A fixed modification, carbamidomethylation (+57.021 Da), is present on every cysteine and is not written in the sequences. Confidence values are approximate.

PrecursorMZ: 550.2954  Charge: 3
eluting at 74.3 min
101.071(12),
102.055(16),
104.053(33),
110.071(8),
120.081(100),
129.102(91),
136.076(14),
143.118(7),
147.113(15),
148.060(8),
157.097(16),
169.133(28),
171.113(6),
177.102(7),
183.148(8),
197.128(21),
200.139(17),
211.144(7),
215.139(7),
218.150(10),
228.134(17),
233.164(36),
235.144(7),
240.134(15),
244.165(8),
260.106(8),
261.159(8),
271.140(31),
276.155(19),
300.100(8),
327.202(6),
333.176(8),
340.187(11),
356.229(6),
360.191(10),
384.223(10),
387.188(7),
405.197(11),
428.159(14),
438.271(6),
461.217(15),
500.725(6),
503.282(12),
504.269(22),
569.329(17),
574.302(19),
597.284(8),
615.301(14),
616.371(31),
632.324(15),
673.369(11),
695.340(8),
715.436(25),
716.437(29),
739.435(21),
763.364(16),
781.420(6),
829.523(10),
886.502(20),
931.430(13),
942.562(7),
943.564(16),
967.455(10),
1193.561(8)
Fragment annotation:
148.060 → y1 +E
276.155 → y2 +K
405.197 → y3 +E
504.269 → y4 +V
632.324 → y5 +Q
763.364 → y6 +M
967.455 → y8 +GF
327.202 → b3 +KTP
569.329 → b5 +LE
739.435 → b7 +LG
886.502 → b8 +F
387.188 → y3-H2O
615.301 → y5-NH3
340.187 → int. PLE
101.071 → immonium Q
102.055 → immonium E
104.053 → immonium M
120.081 → immonium F
Putative peptide: KTPLELGFMQVEKE
Certainty: good
Competing matches: none in contention
Modified residues: none
Calculated mass: 1647.8542 Da
Error: +6.2 ppm
Intensity explained: 35%
Bond coverage: 10 of 13
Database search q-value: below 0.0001
Probable second peptide in the scan: GVNLVLAVDAK [z=2] - y1 147.113, b2 157.097, y2 218.150, b3 271.140, y3 333.176, b4 384.223, y5 503.282, y7 715.436, y9 942.562

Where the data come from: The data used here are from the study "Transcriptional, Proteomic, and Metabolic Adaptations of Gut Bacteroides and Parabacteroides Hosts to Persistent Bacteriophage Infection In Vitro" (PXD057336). Peptides were produced with trypsin as the protease. Data were collected with HCD fragmentation on Orbitrap Exploris 480.